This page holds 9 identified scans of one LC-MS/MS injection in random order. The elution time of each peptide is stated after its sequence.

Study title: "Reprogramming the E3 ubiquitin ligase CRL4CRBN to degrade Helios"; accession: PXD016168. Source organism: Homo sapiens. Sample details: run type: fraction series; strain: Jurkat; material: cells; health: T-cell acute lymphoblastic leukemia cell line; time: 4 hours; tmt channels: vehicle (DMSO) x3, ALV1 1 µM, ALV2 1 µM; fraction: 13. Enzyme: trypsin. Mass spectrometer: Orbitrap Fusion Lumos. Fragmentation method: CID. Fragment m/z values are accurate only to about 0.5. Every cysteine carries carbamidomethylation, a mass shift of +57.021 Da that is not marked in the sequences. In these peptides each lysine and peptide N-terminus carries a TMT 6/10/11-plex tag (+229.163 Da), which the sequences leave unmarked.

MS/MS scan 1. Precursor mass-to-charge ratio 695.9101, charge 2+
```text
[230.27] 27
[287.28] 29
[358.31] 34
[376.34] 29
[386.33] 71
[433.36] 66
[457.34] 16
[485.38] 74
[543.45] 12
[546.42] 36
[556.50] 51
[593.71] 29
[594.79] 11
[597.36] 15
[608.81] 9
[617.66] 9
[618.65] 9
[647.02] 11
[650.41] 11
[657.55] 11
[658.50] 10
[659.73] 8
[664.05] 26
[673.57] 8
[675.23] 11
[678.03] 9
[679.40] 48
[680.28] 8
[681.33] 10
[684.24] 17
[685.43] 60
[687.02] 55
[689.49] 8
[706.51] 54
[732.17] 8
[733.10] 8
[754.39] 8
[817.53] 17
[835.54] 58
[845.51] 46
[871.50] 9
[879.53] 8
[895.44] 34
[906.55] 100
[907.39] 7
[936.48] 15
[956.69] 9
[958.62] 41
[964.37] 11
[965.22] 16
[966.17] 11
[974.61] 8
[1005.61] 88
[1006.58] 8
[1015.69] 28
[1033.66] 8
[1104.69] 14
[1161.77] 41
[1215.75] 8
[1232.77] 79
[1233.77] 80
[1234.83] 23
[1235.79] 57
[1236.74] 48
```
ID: GVVAECIGK
Estimated confidence: firm
Peak assignments: 287.28 b1; 358.31 a2; 376.34 y1; 386.33 b2; 433.36 y2; 457.34 a3; 485.38 b3; 546.42 y3; 556.50 b4; 685.43 b5; 687.02 precursor-H2O 2+; 689.49 y4-NH3; 706.51 y4; 817.53 y5-H2O or a6; 835.54 y5; 845.51 b6; 906.55 y6; 907.39 y6 13C; 958.62 b7; 1005.61 y7; 1006.58 y7 13C; 1015.69 b8; 1104.69 y8
tR = 69.2 min

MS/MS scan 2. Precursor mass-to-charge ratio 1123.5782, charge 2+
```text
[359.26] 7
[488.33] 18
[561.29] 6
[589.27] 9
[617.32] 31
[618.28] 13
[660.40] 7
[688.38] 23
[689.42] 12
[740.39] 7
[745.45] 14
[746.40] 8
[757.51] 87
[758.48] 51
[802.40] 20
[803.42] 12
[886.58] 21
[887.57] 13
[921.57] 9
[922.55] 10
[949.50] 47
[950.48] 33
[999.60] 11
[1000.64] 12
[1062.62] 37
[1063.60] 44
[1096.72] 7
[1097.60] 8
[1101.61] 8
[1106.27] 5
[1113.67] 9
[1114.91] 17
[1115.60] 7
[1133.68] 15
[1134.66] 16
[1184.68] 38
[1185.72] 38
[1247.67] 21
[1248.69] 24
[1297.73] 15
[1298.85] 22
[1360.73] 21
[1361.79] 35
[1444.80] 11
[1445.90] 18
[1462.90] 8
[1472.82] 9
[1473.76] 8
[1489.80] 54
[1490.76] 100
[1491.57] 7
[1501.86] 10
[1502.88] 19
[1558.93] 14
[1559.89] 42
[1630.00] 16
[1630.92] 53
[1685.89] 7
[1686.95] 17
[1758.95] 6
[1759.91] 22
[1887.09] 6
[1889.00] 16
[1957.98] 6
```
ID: EEEAGGFIANLEPVSLADR
Estimated confidence: firm
Peak assignments: 359.26 b1; 488.33 b2; 561.29 y5; 589.27 a3; 617.32 b3; 618.28 b3 13C; 688.38 b4; 689.42 b4 13C; 740.39 y7-NH3; 745.45 b5; 746.40 b5 13C; 757.51 y7; 758.48 y7 13C; 802.40 b6; 803.42 b6 13C; 886.58 y8; 887.57 y8 13C; 921.57 a7; 949.50 b7; 950.48 b7 13C; 999.60 y9; 1062.62 b8; 1096.72 y10-NH3; 1113.67 y10; 1114.91 precursor-H2O 2+; 1115.60 b9-H2O; 1133.68 b9; 1184.68 y11; 1247.67 b10; 1297.73 y12; 1360.73 b11; 1444.80 y13; 1472.82 b12-NH3; 1473.76 b12-NH3 13C; 1489.80 b12; 1501.86 y14; 1558.93 y15; 1630.00 y16; 1685.89 b14; 1758.95 y17
tR = 180.0 min

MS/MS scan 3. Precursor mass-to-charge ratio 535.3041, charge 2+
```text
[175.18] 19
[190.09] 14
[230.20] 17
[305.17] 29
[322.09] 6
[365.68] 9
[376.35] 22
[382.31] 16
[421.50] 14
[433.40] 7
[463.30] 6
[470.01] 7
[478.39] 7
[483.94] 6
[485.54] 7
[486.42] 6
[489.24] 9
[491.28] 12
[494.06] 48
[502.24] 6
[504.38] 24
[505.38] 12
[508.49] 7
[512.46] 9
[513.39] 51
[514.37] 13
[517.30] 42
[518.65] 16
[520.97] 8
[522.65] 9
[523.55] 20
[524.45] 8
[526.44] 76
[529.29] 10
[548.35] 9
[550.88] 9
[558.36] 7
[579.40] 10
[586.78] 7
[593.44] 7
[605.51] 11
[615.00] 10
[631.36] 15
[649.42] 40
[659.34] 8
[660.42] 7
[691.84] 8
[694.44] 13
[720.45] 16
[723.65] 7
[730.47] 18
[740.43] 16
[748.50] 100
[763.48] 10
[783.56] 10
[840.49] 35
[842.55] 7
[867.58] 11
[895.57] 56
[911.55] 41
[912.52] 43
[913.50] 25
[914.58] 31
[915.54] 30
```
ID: GGFGTVFR
Estimated confidence: firm
Peak assignments: 175.18 y1; 305.17 y2-NH3; 322.09 y2; 421.50 y3; 463.30 a3; 491.28 b3; 504.38 y4-H2O; 526.44 precursor-H2O 2+; 548.35 b4; 579.40 y5; 631.36 b5-H2O; 649.42 b5; 730.47 b6-H2O; 748.50 b6; 783.56 y7; 895.57 b7
tR = 82.7 min

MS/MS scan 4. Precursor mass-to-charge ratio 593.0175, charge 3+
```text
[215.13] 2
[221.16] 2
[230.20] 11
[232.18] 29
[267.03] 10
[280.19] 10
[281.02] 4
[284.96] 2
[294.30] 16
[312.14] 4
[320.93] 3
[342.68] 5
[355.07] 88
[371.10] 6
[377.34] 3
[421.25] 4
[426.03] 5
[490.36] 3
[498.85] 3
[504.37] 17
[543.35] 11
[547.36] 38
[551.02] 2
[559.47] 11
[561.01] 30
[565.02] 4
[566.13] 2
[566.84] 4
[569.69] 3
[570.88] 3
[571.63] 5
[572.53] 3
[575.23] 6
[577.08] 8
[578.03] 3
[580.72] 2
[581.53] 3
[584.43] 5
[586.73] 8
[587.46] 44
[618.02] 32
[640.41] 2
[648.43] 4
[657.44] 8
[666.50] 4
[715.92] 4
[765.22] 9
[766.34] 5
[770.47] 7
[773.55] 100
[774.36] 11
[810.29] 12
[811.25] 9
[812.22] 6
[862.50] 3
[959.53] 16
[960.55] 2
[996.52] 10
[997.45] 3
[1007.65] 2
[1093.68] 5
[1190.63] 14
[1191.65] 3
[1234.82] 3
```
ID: KPPPEINPVDGR
Estimated confidence: firm
Peak assignments: 215.13 y2-NH3; 232.18 y2; 294.30 b1 2+; 498.85 y9 2+; 504.37 b5 2+; 543.35 y5; 547.36 y10 2+; 559.47 a1; 561.01 b6 2+; 587.46 b1; 618.02 b7 2+; 715.92 b9 2+; 770.47 y7; 773.55 b10 2+; 996.52 y9; 997.45 y9 13C; 1007.65 b5; 1093.68 y10; 1190.63 y11; 1191.65 y11 13C; 1234.82 b7
tR = 50.5 min

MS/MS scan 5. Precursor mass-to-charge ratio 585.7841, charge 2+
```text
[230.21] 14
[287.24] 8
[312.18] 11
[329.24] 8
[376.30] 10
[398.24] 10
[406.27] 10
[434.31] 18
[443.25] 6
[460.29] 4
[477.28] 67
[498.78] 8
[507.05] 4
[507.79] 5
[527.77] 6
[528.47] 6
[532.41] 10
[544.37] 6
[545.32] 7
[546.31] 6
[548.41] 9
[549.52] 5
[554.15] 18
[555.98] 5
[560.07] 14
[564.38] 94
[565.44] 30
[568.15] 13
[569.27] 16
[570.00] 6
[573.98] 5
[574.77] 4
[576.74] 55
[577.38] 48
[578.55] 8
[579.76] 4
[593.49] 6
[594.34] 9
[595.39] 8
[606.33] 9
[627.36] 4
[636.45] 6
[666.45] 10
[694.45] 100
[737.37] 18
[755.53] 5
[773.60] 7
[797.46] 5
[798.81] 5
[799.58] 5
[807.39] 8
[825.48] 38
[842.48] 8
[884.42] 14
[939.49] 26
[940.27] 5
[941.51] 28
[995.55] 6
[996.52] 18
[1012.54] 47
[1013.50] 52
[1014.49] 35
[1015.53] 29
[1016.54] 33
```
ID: GFMEMNGR
Estimated confidence: firm
Peak assignments: 287.24 b1; 329.24 y3-NH3; 406.27 a2; 434.31 b2; 460.29 y4-NH3; 477.28 y4; 576.74 precursor-H2O 2+; 606.33 y5; 666.45 a4; 694.45 b4; 737.37 y6; 797.46 a5; 807.39 b5-H2O; 825.48 b5; 884.42 y7; 939.49 b6; 996.52 b7
tR = 56.5 min

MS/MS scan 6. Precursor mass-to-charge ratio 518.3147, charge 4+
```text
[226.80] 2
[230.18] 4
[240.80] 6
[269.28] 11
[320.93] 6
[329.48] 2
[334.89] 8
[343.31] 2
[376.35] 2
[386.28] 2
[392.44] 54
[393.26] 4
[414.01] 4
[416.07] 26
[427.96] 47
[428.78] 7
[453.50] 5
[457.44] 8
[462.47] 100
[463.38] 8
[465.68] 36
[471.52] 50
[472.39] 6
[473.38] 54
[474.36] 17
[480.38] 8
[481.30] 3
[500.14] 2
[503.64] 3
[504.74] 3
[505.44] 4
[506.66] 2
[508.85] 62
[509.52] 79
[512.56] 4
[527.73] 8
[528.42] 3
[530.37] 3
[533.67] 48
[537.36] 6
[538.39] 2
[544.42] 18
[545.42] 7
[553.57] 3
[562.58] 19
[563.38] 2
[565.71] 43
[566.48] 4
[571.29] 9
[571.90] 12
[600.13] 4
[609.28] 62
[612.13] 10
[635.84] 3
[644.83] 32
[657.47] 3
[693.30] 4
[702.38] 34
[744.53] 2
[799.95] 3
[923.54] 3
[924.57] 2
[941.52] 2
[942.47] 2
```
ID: IHGMDASISVKPK
Estimated confidence: firm
Peak assignments: 269.28 b3 2+; 334.89 b4 2+; 343.31 b1; 376.35 y1; 392.44 b5 2+; 416.07 y3 2+; 427.96 b6 2+; 471.52 b7 2+; 473.38 y2; 474.36 y2 13C; 480.38 b2; 481.30 b2 13C; 508.85 y5 2+; 527.73 b8 2+; 533.67 b11 3+; 537.36 b3; 538.39 b3 13C; 562.58 b9-H2O 2+; 565.71 y6 2+ or b12 3+; 571.29 b9 2+; 609.28 y7 2+; 612.13 b10-H2O 2+; 644.83 y8 2+; 702.38 y9 2+; 941.52 b7
tR = 79.4 min

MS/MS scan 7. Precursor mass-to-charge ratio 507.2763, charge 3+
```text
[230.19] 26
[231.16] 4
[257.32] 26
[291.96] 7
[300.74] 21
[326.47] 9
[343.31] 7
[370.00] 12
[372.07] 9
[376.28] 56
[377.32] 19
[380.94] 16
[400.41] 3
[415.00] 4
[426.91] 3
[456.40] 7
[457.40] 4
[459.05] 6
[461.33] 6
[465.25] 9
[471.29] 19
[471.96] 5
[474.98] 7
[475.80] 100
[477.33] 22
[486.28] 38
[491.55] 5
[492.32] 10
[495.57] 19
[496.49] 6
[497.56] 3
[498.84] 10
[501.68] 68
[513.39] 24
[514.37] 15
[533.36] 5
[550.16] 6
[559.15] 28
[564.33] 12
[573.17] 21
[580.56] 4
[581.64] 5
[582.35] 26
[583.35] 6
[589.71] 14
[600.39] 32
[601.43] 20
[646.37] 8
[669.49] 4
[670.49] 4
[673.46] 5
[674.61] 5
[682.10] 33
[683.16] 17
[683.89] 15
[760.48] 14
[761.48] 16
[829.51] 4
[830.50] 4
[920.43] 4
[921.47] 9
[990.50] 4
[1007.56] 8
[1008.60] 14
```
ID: LLGSCCSHK
Estimated confidence: firm
Peak assignments: 257.32 y2 2+ or b3 2+; 300.74 b4 2+ or y3 2+; 343.31 b1; 376.28 y1; 377.32 y1 13C; 380.94 b5 2+ or y4 2+; 456.40 b2; 501.68 precursor-H2O 3+; 513.39 y2 or b3; 573.17 b8 2+; 589.71 y8 2+; 600.39 y3 or b4; 760.48 b5 or y4
tR = 40.3 min

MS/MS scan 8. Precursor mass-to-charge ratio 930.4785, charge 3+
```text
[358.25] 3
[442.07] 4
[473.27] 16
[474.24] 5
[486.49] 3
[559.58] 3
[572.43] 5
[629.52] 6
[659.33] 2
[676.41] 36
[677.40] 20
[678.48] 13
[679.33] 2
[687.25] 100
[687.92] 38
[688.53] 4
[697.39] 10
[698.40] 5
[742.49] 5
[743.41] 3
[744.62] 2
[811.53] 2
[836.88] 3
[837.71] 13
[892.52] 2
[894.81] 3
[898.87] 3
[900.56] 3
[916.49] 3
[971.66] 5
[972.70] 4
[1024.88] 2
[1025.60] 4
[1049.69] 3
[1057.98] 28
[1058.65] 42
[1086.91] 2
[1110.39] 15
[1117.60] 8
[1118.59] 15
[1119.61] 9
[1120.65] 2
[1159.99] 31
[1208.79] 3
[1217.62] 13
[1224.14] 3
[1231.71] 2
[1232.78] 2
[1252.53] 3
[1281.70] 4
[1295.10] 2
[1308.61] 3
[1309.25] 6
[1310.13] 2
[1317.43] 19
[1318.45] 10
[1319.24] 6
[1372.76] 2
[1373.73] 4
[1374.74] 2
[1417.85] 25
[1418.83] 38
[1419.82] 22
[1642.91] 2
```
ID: QDVGISAAFLADVRPQTDGCNGLR
Estimated confidence: firm
Peak assignments: 358.25 b1; 473.27 b2; 474.24 b2 13C; 572.43 b3; 629.52 b4; 659.33 y6-NH3; 676.41 y6; 677.40 y6 13C; 687.25 y12 2+; 742.49 b5; 892.52 y8; 900.56 b7; 971.66 b8; 1057.98 b18 2+; 1117.60 y10; 1118.59 b9; 1119.61 b9 13C; 1231.71 b10; 1372.76 y12; 1417.85 b12
tR = 159.0 min

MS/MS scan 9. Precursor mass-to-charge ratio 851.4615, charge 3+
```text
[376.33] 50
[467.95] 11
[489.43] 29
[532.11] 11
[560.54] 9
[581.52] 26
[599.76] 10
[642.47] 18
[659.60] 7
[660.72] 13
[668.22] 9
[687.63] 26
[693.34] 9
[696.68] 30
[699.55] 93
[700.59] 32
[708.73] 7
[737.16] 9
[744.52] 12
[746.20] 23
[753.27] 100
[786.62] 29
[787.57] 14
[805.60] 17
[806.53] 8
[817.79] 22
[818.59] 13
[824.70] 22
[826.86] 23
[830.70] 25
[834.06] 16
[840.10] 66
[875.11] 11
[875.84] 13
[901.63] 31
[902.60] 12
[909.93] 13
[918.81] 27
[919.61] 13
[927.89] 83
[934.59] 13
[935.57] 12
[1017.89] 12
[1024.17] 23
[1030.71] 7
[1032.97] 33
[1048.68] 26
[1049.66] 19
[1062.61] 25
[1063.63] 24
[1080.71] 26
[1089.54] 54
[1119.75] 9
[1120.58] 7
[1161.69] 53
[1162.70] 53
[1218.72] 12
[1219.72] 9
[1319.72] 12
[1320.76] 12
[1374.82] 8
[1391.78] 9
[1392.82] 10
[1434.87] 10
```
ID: AIDIYEQVGTNAM(ox)DSPLLK
Estimated confidence: firm
Peak assignments: 376.33 y1; 489.43 y2; 560.54 y8 2+; 642.47 b4; 660.72 b10 2+; 668.22 y10 2+; 687.63 y11-H2O 2+; 696.68 y11 2+; 699.55 y4; 700.59 y4 13C; 708.73 b11-H2O 2+; 746.20 y12 2+; 753.27 b12 2+; 786.62 y5; 787.57 y5 13C; 805.60 b5; 806.53 b5 13C; 901.63 y6; 902.60 y6 13C; 927.89 b15 2+; 934.59 b6; 1030.71 y7-H2O; 1032.97 b17 2+; 1048.68 y7; 1049.66 y7 13C; 1062.61 b7; 1089.54 b18 2+; 1119.75 y8; 1120.58 y8 13C; 1161.69 b8; 1218.72 b9; 1219.72 b9 13C; 1319.72 b10; 1320.76 b10 13C; 1391.78 y11; 1392.82 y11 13C
tR = 183.2 min